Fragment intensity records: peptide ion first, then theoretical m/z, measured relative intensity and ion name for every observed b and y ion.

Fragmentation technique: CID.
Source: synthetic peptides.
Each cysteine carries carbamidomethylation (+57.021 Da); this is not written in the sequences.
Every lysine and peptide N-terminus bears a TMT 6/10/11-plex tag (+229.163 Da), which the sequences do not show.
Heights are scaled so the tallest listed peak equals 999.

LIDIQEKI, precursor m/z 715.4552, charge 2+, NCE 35
343.254	260	b1
456.338	160	b2
489.360	270	y2
571.365	999	b3
618.402	170	y3
649.908	619	b7^2
684.449	170	b4
746.461	190	y4
812.508	140	b5
859.545	849	y5
941.551	210	b6
974.572	350	y6
1087.656	340	y7

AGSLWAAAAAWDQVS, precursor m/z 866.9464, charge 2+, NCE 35
448.204	41	y4
558.345	55	b4
634.283	110	y5
705.320	123	y6
744.424	82	b5
776.357	123	y7
815.461	999	b6
847.394	82	y8
886.498	110	b7
918.432	55	y9
957.536	233	b8
989.469	55	y10
1028.573	274	b9
1099.610	260	b10
1175.548	27	y11
1285.689	137	b11
1400.716	27	b12

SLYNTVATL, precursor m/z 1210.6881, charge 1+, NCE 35
430.286	80	b2
593.350	140	b3
707.393	220	b4
781.409	10	y7
808.440	519	b5
907.509	899	b6
978.546	999	b7
1079.593	869	b8

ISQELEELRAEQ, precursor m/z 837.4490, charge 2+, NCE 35
343.254	130	b1
430.286	70	b2
503.257	40	y4
558.345	80	b3
558.780	30	y9^2
616.341	440	y5
664.375	400	b9^2
666.326	10	y11^2
687.387	270	b4
699.893	130	b10^2
745.384	160	y6
764.414	999	b11^2
800.472	190	b5
874.427	70	y7
929.514	300	b6
987.511	210	y8
1058.557	509	b7
1116.553	100	y9
1171.641	90	b8
1244.612	30	y10
1331.644	290	y11

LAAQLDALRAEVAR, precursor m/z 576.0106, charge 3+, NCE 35
175.119	30	y1
343.254	40	b1
345.224	80	y3
407.748	10	y7^2
414.291	40	b2
443.267	999	y8^2
474.267	20	y4
485.328	60	b3
500.780	10	y9^2
545.304	90	y5
557.322	50	y10^2
591.364	50	b9^2
613.387	120	b4
621.352	10	y11^2
626.882	30	b10^2
656.870	30	y12^2
691.404	270	b11^2
692.389	170	y13^2
726.471	30	b5
740.938	110	b12^2
776.456	160	b13^2
841.498	310	b6
912.535	30	b7